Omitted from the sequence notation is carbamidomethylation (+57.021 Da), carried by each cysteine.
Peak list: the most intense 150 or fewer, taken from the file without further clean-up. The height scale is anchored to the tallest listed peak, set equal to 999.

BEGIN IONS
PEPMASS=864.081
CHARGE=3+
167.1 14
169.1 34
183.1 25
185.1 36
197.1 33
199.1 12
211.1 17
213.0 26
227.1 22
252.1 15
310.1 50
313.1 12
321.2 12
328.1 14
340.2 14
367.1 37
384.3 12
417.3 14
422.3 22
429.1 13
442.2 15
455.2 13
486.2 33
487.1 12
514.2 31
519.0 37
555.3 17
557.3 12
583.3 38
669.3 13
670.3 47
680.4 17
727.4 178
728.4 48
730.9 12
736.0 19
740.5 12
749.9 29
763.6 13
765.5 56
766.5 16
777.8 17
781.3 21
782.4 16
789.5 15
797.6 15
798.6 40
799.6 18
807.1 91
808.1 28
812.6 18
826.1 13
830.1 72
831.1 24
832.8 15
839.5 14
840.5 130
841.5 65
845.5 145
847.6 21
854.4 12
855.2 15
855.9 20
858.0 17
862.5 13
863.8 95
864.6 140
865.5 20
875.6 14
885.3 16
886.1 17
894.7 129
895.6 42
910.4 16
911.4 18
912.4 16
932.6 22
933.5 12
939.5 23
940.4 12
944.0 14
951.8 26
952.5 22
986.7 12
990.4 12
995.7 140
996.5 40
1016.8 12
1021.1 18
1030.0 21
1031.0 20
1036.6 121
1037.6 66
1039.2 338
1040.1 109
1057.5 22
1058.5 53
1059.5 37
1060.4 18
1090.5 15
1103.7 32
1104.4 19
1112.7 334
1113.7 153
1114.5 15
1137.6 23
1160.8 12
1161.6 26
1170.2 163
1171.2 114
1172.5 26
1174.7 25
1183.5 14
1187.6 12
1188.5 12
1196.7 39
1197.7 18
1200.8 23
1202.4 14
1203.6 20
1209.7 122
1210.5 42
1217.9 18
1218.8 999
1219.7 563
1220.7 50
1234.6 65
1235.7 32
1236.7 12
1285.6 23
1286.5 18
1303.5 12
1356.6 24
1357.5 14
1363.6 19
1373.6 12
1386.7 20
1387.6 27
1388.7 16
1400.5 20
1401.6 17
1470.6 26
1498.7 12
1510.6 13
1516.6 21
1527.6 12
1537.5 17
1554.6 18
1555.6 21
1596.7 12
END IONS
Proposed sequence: GPPDFSSDEER[Label:13C(6)15N(4)]EPTPVLGSGAAAAGR[Label:13C(6)15N(4)], probability 99%
PTMs: a heavy SILAC label on R11 and a heavy SILAC label on R26; Monoisotopic mass: 2589.2210 Da; Share of listed intensity explained: 49%; Backbone bonds with an ion: 15 of 25; Order not fixed by the main ion series: S6-D8, R11-E12, G18-G25
Fragment assignments: y(1) (185.1), b(5) (514.2), y(9) (727.4), y(9) 13C (728.4), y(16)^2 (765.5), y(24)-H2O^3 or y(24)-NH3^3 (807.1), y(17)^2 (830.1), y(10) (840.5), y(10) 13C (841.5), y(25)^3 (845.5), y(18)^2 (894.7), y(11) (939.5), y(11) 13C (940.4), y(20)^2 or b(19)-H2O^2 (995.7), y(12) (1036.6), y(12) 13C (1037.6), y(21)^2 (1039.2), y(22)^2 (1112.7), y(13) (1137.6), y(23)^2 (1170.2), y(24)-H2O^2 (1209.7), y(24)^2 (1218.8), y(14) (1234.6), y(14) 13C (1235.7), b(12) (1356.6), b(12) 13C (1357.5)

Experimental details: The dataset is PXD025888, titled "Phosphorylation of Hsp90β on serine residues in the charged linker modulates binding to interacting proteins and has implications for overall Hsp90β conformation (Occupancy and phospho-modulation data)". Sample: Homo sapiens. Instrument: Orbitrap Fusion. Fragment tolerance: 0.5 m/z.